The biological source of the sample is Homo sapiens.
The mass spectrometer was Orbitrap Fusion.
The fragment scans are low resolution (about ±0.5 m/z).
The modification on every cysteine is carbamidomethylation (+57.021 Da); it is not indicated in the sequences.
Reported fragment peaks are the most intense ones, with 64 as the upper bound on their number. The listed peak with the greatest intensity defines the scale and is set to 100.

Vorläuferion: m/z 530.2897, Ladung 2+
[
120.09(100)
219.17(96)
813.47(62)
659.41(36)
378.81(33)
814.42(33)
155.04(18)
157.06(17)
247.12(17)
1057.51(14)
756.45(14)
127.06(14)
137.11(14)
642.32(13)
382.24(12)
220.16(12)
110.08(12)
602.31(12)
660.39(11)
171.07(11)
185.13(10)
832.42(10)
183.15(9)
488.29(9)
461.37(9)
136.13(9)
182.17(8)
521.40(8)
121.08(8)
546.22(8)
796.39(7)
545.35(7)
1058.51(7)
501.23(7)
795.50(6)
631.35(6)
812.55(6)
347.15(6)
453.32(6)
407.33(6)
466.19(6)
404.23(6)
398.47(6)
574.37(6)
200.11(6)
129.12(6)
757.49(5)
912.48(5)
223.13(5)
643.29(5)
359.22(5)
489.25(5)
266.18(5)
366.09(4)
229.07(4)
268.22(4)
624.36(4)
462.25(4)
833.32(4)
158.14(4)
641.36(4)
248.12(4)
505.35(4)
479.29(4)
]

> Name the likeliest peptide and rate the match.
1. FVGPGGYNLK(+8.01) [confident]

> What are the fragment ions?
155.04: y1+ | 268.22: y2+ | 382.24: y3+ | 545.35: y4+ | 602.31: y5+ | 659.41: y6+ | 756.45: y7+ | 378.81: y7++ | 813.47: y8+ | 407.33: y8++ | 912.48: y9+ | 247.12: b2+ | 137.11: y1-H2O+ | 641.36: y6-H2O+ | 642.32: y6-NH3+ | 796.39: y8-NH3+ | 229.07: b2-H2O+ | 219.17: a2+ | 521.40: precursor-H2O++ | 136.13: imm Y | 643.29: y6-NH3+ isotope | 660.39: y6+ isotope | 757.49: y7+ isotope | 814.42: y8+ isotope

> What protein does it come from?
Polyribonucleotide nucleotidyltransferase 1, mitochondrial (PNPT1, Q8TCS8), residues 620 to 629.

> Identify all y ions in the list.
y1, y2, y3, y4, y5, y6, y7, y8 and y9.

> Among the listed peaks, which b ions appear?
b2.